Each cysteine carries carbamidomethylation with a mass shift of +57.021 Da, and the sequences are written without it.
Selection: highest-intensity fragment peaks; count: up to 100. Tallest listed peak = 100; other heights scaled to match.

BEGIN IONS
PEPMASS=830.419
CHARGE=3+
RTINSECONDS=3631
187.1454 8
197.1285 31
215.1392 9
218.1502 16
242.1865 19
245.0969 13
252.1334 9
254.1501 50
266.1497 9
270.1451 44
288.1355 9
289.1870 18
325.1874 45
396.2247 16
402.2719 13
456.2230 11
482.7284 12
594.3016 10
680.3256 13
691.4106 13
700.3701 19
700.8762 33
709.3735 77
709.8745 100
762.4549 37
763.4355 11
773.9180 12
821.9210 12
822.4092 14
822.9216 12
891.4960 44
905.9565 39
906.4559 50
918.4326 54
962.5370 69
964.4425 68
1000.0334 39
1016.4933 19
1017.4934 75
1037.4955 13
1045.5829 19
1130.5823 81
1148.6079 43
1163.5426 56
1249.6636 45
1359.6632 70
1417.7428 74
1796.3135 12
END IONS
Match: KAGEGGAAFEVLPVGAAPTMMDELK [tentative, 60%]
Precursor neutral mass: 2488.235 Da
Fragment assignments:
- int(APT-18), 252.1334
- int(PVG), 254.1501
- int(APT), 270.1451
- int(PVGA), 325.1874
- int(PVGAA), 396.2247
- y8^2+, 482.7284
- y13^2+, 680.3256
- b10, 918.4326
- y8, 964.4425
- b11, 1017.4934
- b12, 1130.5823
- y11, 1163.5426
- y13, 1359.6632
Probable second peptide in the scan: LKPATWAEAFAAIAAK (2+), giving y2 218.1502, b2 242.1865, y3 289.1870, y4 402.2719, y7 691.4106, y8 762.4549, y9 891.4960, y11 1148.6079, y12 1249.6636, y14 1417.7428

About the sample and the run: The biological material was derived from Caulobacter vibrioides. Conditions of this sample: strain: NA1000 derivative; material: cells; extract: anti-FLAG co-immunoprecipitation after formaldehyde crosslinking. Enzymatic digestion was performed using trypsin. Fragmentation: HCD; instrument: Q Exactive Plus.